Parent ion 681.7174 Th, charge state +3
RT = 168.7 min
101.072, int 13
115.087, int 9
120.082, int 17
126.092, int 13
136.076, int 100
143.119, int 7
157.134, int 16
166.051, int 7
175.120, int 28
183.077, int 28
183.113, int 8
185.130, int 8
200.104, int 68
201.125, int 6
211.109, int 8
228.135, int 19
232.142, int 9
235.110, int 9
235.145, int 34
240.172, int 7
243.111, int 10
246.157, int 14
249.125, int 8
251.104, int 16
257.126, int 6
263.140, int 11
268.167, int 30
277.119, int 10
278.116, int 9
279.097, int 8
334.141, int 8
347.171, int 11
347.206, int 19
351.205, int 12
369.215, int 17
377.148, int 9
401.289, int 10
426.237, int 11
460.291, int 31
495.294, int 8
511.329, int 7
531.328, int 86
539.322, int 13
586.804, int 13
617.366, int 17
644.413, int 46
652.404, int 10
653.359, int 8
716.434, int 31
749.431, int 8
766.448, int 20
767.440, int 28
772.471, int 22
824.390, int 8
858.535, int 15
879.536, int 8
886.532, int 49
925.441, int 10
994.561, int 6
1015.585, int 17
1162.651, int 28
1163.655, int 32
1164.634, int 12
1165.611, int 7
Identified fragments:
imm. Q 101.072
imm. Y 136.076
y1 175.120
y2 246.157
y3 347.206
y4 460.291
b4 495.294
y5 531.328
y6 644.413
b6 653.359
b7-NH3 749.431
b7 766.448
y7 772.471
b8 879.536
b9 994.561
Sequence: (+42.01)-LNPKTGLIDYNQLALTAR
Posterior probability: 90%
Runners-up: LNPK(+42.01)TGLIDYNQLALTAR 5%
Mods: acetylation on the N-terminus | Calculated mass: 2042.1160 Da | Explained intensity: 36% | Neutral mass: 2042.130 Da | Order not shown by the fragments: L1-K4, T5-G6, Y10-N11

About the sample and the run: The sample was prepared from Homo sapiens. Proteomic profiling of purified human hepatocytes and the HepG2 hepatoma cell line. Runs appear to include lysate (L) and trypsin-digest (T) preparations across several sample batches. Protease: trypsin. Peptide fragmentation: HCD.